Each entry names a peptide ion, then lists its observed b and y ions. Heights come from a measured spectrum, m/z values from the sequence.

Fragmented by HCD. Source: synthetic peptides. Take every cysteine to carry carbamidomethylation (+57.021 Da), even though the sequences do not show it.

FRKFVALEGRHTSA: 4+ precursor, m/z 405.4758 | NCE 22
177.087 32 y2
278.135 9 y3
290.174 32 b4++
314.662 50 y6++
339.708 36 b5++
375.227 9 b6++
396.544 9 y11+++
431.769 9 b7++
432.272 41 b3
435.725 32 y8++
447.923 77 b11+++
471.244 100 y9++
481.605 55 b12+++
491.276 9 y13+++
496.290 36 b8++
510.616 45 b13+++
520.778 41 y10++
579.340 18 b4
594.312 5 y11++
602.851 14 b10++
671.381 9 b11++

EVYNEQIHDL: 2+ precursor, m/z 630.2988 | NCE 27
132.102 1 y1
229.118 41 b2
247.129 5 y2
384.188 62 y3
392.182 5 b3
434.712 6 y7++
497.272 29 y4
506.225 2 b4
507.238 8 b8++
516.243 44 y8++
565.777 3 y9++
625.330 33 y5
635.267 4 b5
754.373 45 y6
763.326 1 b6
868.416 69 y7
1013.469 4 b8
1031.479 100 y8
1130.548 2 y9

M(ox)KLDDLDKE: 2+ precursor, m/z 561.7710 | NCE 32
148.060 14 y1
276.138 16 b2
276.155 39 y2
389.222 25 b3
391.182 20 y3
488.244 15 b8++
504.266 27 y4
619.276 33 b5
732.360 15 b6
734.320 34 y6
847.404 100 y7
975.482 13 b8

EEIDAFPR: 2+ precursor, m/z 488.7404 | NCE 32
175.119 8 y1
259.092 20 b2
272.172 30 y2
419.240 27 y3
490.277 67 y4
605.304 100 y5
718.388 40 y6
847.431 3 y7

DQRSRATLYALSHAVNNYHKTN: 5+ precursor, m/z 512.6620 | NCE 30
133.061 10 y1
234.108 5 y2
250.135 10 y4++
322.167 3 b5++
331.666 5 y5++
362.203 16 y3
399.863 28 y10+++
400.194 16 b3
428.874 18 y11+++
445.709 7 y7++
454.909 3 b12+++
464.752 28 b8++
490.248 25 y13+++
495.244 20 y8++
499.262 52 y4
500.595 33 b13+++
524.274 43 b14+++
530.762 34 y9++
546.283 41 b9++
557.297 21 b15+++
581.802 100 b10++
582.297 67 y15+++
595.311 56 b16+++
599.292 26 y10++
633.326 51 b17+++
638.344 44 b11++
642.808 23 y11++
662.326 7 y5
681.860 75 b12++
687.680 3 b18+++
699.350 5 y12++
750.389 3 b13++
785.908 5 b14++
890.411 3 y7
989.480 3 y8

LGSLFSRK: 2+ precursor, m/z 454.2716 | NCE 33
147.113 17 y1
171.113 33 b2
258.145 27 b3
269.161 6 y4++
303.214 4 y2
325.703 13 y5++
369.219 18 y6++
390.246 23 y3
397.730 30 y7++
537.314 100 y4
650.398 29 y5
737.430 51 y6
761.430 7 b7
794.452 100 y7